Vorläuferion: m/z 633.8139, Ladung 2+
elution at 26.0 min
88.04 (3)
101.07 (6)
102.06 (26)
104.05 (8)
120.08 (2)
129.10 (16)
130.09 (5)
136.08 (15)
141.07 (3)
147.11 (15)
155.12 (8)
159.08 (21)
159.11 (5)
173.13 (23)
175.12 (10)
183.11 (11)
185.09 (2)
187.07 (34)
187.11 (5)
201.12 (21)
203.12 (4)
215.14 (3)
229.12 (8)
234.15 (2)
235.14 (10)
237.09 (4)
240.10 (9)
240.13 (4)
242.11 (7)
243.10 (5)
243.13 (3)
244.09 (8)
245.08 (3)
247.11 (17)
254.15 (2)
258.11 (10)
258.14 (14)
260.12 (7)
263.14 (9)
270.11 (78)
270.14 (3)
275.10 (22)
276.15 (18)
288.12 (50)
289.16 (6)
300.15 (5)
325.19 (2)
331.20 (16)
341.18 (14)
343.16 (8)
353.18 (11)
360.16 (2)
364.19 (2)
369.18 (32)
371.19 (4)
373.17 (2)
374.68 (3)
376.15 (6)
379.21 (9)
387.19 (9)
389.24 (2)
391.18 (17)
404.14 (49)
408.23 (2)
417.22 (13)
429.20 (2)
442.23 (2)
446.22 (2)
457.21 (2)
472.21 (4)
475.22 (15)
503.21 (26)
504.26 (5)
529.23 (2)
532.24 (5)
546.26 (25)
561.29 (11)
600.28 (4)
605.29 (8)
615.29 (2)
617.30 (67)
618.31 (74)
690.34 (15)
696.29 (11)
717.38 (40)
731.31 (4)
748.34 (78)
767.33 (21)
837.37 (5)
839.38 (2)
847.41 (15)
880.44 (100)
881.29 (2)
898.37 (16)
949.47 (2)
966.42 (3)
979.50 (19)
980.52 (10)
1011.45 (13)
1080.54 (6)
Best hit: DATVYVGGLDEK, 99%
PTMs: none; Calculated mass: 1265.6139 Da; Mass error: -0.6 ppm; Matched intensity: 52%; Protein: Splicing factor 3B subunit 4 (SF3B4, Q15427); Location: 12-23; Species: Homo sapiens; Neutral mass: 1265.613 Da; Order not shown by the fragments: D1-A2
Peak assignments:
  147.11 y1
  276.15 y2
  391.18 y3
  504.26 y4
  561.29 y5
  618.31 y6
  717.38 y7
  880.44 y8
  979.50 y9
  187.07 b2
  288.12 b3
  387.19 b4
  129.10 y1-H2O
  130.09 y1-NH3
  258.14 y2-H2O
  373.17 y3-H2O
  270.11 b3-H2O
  369.18 b4-H2O
  532.24 b5-H2O
  88.04 a1
  159.08 a2
  260.12 a3
  173.13 internal-TV-CO
  183.11 internal-TV-H2O
  201.12 internal-TV
  229.12 internal-LD
  235.14 internal-VY-CO
  245.08 internal-DE
  263.14 internal-VY
  343.16 internal-GGLD
  364.19 internal-TVY
  102.06 E immonium
  136.08 Y immonium

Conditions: The sample derives from Homo sapiens. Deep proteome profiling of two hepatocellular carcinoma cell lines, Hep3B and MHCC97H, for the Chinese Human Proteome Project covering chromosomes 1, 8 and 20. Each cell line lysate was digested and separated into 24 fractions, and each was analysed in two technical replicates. Recorded for this sample: run type: fraction series; strain: Hep3B; material: cells; health: hepatocellular carcinoma; method: Q Exactive, data-dependent LC-MS/MS; fraction: fraction 19. Frag. method: HCD.